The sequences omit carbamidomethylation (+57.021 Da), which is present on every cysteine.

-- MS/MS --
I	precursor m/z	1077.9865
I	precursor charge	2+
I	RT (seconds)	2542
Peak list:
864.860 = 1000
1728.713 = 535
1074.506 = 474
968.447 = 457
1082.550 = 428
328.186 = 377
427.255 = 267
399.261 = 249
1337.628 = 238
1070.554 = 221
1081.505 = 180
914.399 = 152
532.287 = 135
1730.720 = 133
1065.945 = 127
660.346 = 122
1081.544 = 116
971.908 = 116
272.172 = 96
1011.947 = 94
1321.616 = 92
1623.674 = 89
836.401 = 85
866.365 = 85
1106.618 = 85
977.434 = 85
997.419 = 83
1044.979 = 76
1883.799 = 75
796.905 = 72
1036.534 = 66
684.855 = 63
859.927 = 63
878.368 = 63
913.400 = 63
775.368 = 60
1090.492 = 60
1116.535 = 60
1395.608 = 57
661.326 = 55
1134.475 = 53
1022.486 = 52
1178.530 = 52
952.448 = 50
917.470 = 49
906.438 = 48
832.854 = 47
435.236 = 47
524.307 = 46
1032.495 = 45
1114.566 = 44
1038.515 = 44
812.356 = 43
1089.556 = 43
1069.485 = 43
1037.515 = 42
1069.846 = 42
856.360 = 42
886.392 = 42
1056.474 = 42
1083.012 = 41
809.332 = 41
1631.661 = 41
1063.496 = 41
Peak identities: 272.172 y2, 435.236 y3, 532.287 y4, 660.346 y5, 775.368 y6, 977.434 y8, 1631.661 y13, 1728.713 y14, 864.860 y14^2+, 914.399 y15^2+, 971.908 y16^2+, 328.186 b3, 427.255 b4, 524.307 b5, 1178.530 b10, 1623.674 b14, 1883.799 b16, 399.261 a4
Matches:
1. LVDVPEM[Oxidation]NYTSDDQPYPR (very strong, 99%)
PTMs: oxidation on M7
Error: +0.4 ppm
Share of listed intensity explained: 44%
Cleavages seen: 10 of 17
Observed mass: 2153.958 Da

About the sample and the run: Origin (species): Arabidopsis thaliana. Recorded for this sample: extract: IgG bead affinity purification, in-gel tryptic digest. Digestion: trypsin. Run on maXis.